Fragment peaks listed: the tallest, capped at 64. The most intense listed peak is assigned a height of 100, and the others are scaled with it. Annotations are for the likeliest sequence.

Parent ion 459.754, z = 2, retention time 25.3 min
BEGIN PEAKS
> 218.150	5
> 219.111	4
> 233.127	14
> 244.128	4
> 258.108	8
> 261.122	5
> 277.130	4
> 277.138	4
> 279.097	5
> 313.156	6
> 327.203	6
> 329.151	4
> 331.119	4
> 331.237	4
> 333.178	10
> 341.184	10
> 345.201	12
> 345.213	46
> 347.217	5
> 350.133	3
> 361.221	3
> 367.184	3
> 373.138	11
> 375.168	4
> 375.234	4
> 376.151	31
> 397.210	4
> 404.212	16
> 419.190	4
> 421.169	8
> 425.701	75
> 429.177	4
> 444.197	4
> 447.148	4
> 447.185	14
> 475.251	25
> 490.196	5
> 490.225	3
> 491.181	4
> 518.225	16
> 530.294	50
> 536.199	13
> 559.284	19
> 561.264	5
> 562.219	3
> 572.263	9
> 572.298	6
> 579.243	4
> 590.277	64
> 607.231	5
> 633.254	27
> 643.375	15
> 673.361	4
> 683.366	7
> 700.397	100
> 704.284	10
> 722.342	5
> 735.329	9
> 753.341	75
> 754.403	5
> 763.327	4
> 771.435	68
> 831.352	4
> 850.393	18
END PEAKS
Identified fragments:
* 345.21 = y3
* 530.29 = y5
* 643.38 = y6
* 700.40 = y7
* 771.44 = y8
* 219.11 = b2
* 327.20 = y3-H2O
* 683.37 = y7-NH3
* 754.40 = y8-NH3
Hits: {"FAGIANPTK": 0.99}
Theoretical neutral mass: 917.4971 Da | Bond coverage: 5 of 8 | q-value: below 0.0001 | From protein: Pseudouridine synthase (CCNA_00230, A0A0H3C6A3) | Residues: 279-287 | Species: Caulobacter vibrioides | Measured neutral mass: 917.493 Da | Order not shown by the fragments: A5-N6, P7-K9

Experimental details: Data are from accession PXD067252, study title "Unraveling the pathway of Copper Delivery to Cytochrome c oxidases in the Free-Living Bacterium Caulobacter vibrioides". Biological source: Caulobacter vibrioides NA1000. Sample conditions: strain: NA1000; material: whole cells. Proteins were cut into peptides with trypsin. The data come from timsTOF Pro.